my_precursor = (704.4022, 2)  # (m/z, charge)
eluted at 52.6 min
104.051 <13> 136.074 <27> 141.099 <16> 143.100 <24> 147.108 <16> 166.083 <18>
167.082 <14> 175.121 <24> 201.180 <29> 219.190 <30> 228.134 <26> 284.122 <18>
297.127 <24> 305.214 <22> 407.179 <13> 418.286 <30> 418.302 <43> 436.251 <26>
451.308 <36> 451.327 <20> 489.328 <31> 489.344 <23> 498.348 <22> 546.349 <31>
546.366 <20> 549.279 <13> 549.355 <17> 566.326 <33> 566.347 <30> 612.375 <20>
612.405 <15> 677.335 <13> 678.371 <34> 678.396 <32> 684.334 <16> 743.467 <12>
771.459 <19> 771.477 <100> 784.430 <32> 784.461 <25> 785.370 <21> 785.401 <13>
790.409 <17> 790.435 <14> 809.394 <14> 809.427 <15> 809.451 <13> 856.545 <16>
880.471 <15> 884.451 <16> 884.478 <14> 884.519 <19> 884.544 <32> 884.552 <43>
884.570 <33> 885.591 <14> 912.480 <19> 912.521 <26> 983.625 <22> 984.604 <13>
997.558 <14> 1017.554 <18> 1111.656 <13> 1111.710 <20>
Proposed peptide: (+304.21)-LAGPQLVQMF
Est. probability: 0.99
PTMs: an iTRAQ 8-plex tag on the N-terminus | Formula: C58[13C]7H106N15[15N]O16S | Share of listed intensity explained: 20% | Bond coverage: 8 of 9 | Precursor neutral mass: 1406.790 Da | Termini: one end was not made by the enzyme
Annotation: 104.05 [imm M]; 166.08 [y1]; 297.13 [y2]; 418.30 [b1]; 489.33 [b2]; 546.35 [b3]; 743.47 [a5]; 771.46 [b5]; 856.55 [a6]; 884.55 [b6]; 983.63 [b7]; 1111.66 [b8]

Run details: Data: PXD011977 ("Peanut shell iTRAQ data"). The sample was taken from Arachis hypogaea. The peptides come from proteins digested with trypsin. These spectra were measured on TripleTOF 5600.